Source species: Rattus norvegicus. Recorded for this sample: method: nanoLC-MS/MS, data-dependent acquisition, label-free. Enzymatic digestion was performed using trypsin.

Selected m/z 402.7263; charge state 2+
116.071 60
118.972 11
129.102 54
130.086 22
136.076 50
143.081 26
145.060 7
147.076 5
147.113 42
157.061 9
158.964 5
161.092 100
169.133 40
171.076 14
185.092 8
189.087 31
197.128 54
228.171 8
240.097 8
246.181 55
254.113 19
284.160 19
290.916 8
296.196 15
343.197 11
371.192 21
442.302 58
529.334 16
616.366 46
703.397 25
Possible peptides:
1. TSSSPVVK (confidence 99%)
Theoretical neutral mass: 803.4389 Da; Error: -1.0 ppm; Backbone bonds with an ion: 6 of 7; Observed mass: 803.438 Da; Stretches of unproven order: P5-V6
Labelled peaks:
116.071 60 unassigned
118.972 11 unassigned
129.102 54 y1-H2O
130.086 22 y1-NH3
136.076 50 unassigned
143.081 26 unassigned
145.060 7 unassigned
147.076 5 unassigned
147.113 42 y1
157.061 9 unassigned
158.964 5 unassigned
161.092 100 a2
169.133 40 int. PV-CO
171.076 14 b2-H2O
185.092 8 int. SP
189.087 31 b2
197.128 54 int. PV
228.171 8 y2-H2O
240.097 8 unassigned
246.181 55 y2
254.113 19 unassigned
284.160 19 int. SPV
290.916 8 unassigned
296.196 15 int. PVV
343.197 11 y7-H2O 2+
371.192 21 int. SSPV
442.302 58 y4
529.334 16 y5
616.366 46 y6
703.397 25 y7